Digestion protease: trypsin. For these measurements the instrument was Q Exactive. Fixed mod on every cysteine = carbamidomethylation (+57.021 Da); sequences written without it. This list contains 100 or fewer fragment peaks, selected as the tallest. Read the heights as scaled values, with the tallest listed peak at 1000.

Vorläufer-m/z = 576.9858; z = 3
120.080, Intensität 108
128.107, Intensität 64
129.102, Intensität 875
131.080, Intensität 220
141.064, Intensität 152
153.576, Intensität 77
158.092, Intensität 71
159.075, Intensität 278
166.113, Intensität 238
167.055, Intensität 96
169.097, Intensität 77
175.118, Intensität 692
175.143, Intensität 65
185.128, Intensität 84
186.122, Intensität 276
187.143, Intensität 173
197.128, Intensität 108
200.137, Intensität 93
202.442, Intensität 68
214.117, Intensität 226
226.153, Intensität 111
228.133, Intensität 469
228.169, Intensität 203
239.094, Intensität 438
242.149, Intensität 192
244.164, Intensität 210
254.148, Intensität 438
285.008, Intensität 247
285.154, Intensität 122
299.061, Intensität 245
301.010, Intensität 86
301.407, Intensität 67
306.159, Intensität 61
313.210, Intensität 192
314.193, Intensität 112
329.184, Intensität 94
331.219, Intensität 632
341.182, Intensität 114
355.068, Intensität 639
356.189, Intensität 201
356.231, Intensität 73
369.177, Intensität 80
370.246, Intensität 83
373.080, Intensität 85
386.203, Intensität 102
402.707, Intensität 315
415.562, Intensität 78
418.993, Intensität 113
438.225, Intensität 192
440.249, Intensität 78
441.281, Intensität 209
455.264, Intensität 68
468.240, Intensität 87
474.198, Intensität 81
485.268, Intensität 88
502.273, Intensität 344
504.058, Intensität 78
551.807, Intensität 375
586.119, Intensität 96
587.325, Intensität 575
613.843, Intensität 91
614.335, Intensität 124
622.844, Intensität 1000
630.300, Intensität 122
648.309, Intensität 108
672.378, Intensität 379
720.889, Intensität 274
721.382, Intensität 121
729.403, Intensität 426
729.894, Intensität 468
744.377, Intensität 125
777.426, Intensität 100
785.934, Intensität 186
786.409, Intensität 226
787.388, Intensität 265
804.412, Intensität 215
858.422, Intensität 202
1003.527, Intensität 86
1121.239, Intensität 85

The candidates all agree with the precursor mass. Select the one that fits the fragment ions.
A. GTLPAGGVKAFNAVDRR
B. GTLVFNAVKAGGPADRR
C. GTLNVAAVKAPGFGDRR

Selected: C, GTLNVAAVKAPGFGDRR.

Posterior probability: 0.99
Fragment annotation: 120.08 (immonium F), 131.08 (a2), 141.06 (b2-H2O), 158.09 (y1-NH3), 159.08 (b2), 166.11 (y2^2), 169.10 (internal-AP), 175.12 (y1), 186.12 (internal-NV-CO), 200.14 (internal-KA), 214.12 (internal-NV), 228.13 (internal-LN), 228.17 (internal-VK), 242.15 (internal-VAA), 244.16 (a3), 254.15 (b3-H2O), 285.15 (internal-NVA), 313.21 (y2-H2O), 314.19 (y2-NH3), 331.22 (y2), 356.19 (internal-NVAA), 369.18 (b4-NH3), 370.25 (internal-AAVK), 386.20 (b4), 402.71 (y7^2), 438.23 (y8^2), 468.24 (b5-NH3), 474.20 (internal-PGFGD), 485.27 (b5), 502.27 (y9^2), 551.81 (y10^2), 587.33 (y11^2), 613.84 (b13^2), 614.34 (y12-NH3^2), 622.84 (y12^2), 630.30 (internal-PGFGDR), 672.38 (y13^2), 720.89 (y14-NH3^2), 729.40 (y14^2), 777.43 (y15-NH3^2), 785.93 (y15^2), 787.39 (y7-NH3), 804.41 (y7), 858.42 (y8-NH3)